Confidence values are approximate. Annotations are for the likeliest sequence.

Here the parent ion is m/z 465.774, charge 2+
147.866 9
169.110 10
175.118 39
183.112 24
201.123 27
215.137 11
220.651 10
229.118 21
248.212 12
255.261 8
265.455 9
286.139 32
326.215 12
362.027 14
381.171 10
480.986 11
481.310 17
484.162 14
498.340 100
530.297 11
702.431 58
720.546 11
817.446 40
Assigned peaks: y1 at 175.118, y4 at 498.340, y6 at 702.431, y7 at 817.446, b2 at 229.118, b3 at 286.139, y4-NH3 at 481.310, a2 at 201.123
Ranking:
#1 LDGFPLLR (99%)
Modifications: none
Calculated mass: 929.5335 Da
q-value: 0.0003
Protein match: U2 small nuclear ribonucleoprotein A' (SNRPA1, P09661)
Location: 57-64
Order not shown by the fragments: P5-L7

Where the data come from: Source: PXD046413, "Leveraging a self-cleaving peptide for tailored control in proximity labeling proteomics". Sample organism: Homo sapiens. Conditions of this sample: material: cells; extract: streptavidin pull-down of biotinylated proteins. The digestion used trypsin. Mass spectrometer used: Q Exactive HF. Multiply charged fragments may be listed at their singly charged m/z, since the data were charge-deconvoluted.